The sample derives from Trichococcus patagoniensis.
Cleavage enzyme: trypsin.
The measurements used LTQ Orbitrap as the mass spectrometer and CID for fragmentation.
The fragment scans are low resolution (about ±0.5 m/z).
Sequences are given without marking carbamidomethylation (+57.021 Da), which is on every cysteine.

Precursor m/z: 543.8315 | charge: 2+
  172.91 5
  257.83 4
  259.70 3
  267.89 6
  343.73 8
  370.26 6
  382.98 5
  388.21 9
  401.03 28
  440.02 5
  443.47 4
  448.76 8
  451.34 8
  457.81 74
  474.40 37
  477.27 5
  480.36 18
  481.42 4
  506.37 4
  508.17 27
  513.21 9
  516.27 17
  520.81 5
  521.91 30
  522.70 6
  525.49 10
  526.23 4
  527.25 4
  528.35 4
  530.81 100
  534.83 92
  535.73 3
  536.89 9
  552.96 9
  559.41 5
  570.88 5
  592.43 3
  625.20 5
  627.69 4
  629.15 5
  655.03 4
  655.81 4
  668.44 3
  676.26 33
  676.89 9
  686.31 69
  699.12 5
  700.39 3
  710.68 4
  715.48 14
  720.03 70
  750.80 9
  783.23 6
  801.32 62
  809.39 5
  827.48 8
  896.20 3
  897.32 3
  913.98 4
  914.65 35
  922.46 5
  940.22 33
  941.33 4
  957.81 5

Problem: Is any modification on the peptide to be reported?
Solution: Negative.

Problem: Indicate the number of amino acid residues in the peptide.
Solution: Peptide length = 10 residues.

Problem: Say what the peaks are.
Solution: 172.91 b2 | 267.89 b3-18 | 343.73 y6^2 | 382.98 b4-18 | 388.21 y3 | 401.03 b4 | 440.02 b5-18 | 448.76 y8-18^2 | 457.81 y8^2 | 508.17 y9^2 | 516.27 y4 | 534.83 prec-18^2 | 629.15 y5 | 686.31 y6 | 699.12 b7 | 801.32 y7 | 809.39 b8-18 | 827.48 b8 | 914.65 y8 | 922.46 b9-18 | 940.22 b9 | 941.33 b9 13C

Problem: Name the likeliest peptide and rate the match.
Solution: ATIDGLKQLK (0.99)

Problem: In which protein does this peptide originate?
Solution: Small ribosomal subunit protein uS5 (rpsE, A0A2T5IP79), residues 139 to 148.

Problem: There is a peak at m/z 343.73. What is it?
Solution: m/z 343.73 = y6^2; the last 6 residues (GLKQLK), charge 2+.

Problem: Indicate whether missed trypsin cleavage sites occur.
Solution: The enzyme failed to cut after K7, giving a count of 1.

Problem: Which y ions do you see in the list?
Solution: y3, y4, y5, y6, y7, y8 and y9.